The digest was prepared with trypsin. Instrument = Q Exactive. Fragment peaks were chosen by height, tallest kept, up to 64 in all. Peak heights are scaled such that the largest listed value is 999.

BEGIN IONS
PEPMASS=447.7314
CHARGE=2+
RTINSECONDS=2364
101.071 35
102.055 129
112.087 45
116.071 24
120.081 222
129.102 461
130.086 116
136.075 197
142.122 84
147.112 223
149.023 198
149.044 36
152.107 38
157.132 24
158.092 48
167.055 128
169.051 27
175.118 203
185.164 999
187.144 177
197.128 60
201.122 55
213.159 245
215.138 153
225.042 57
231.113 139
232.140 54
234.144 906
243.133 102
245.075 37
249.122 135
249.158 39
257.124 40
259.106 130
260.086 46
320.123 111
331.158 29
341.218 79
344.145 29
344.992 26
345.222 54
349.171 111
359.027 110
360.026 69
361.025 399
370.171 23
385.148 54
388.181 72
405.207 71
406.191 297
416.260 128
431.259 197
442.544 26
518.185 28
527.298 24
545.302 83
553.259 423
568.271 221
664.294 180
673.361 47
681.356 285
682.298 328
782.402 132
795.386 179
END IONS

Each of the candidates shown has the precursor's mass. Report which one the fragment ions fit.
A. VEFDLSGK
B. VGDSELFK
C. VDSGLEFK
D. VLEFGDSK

VLEFGDSK, labeled D.

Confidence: 0.99
Identified fragments: 185.164 a2 | 234.144 y2 | 129.102 y1-H2O | 553.259 y5 | 682.298 y6 | 406.191 y4 | 213.159 b2 | 147.112 y1 | 120.081 imm. F | 664.294 y6-H2O | 795.386 y7 | 215.138 internal LE-CO | 102.055 imm. E | 130.086 y1-NH3 | 320.123 internal FGD | 349.171 y3 | 243.133 internal LE | 388.181 y4-H2O | 260.086 internal GDS | 331.158 y3-H2O